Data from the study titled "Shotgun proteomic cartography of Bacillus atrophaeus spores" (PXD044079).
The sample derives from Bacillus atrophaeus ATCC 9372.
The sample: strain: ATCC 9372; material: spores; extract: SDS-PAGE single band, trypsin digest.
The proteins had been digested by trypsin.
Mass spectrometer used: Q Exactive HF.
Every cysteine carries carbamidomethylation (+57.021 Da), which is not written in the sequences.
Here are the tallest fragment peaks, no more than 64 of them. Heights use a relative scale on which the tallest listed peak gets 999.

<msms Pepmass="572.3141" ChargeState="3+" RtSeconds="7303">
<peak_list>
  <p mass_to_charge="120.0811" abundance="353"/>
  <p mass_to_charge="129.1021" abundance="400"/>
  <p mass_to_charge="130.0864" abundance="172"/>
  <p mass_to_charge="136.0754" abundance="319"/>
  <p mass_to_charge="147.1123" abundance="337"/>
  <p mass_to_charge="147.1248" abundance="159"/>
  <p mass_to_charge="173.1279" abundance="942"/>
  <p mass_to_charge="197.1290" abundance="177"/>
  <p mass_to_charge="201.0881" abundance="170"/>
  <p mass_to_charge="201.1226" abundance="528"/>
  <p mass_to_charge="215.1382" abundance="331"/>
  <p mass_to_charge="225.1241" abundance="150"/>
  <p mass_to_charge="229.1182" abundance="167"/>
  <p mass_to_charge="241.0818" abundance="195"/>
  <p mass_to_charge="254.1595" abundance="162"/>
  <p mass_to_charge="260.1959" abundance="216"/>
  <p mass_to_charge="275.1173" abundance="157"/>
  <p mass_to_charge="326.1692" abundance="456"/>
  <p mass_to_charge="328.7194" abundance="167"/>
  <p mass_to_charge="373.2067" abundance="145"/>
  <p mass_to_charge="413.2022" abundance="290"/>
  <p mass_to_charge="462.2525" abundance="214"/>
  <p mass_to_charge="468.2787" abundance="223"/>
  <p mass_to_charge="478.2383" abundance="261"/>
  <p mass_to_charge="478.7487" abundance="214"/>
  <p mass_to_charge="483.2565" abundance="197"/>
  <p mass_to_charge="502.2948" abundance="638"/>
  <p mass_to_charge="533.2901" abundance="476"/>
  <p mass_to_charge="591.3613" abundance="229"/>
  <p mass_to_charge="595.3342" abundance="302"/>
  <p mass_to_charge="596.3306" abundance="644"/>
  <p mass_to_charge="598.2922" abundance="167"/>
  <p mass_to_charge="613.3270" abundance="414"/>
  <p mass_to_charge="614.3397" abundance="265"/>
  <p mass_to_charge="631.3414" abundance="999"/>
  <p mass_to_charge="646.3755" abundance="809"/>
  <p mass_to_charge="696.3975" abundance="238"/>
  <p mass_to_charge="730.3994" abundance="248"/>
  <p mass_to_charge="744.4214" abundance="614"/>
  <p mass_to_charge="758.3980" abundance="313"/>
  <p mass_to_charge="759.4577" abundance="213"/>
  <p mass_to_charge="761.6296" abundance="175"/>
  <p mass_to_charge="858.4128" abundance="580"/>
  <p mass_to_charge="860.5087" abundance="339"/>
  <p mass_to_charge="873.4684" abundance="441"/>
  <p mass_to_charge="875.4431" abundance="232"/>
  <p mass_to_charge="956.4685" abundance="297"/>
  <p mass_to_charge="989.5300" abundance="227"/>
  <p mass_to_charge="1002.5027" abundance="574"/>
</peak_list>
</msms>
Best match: TGLQTLVEELENQLK [confident]
PTMs: none
Precursor error: +3.3 ppm
Backbone bonds with an ion: 8 of 14
Precursor neutral mass: 1713.920 Da
Stretches of unproven order: T1-L6, N12-Q13
Peak assignments: {"129.10": "y1-18", "130.09": "y1-17", "147.11": "y1", "260.20": "y2", "483.26": "b5-18", "502.29": "y4", "596.33": "b6-18", "613.33": "y5-18", "614.34": "b6", "631.34": "y5", "696.40": "b7-17", "744.42": "y6", "873.47": "y7", "1002.50": "y8"}
Likely also present: TVSPLDIETIIASVEK, charge 3, m/z 572.32; its peaks: b2 201.12, y4 462.25, y5 533.29, y6 646.38, y7 759.46, y8 860.51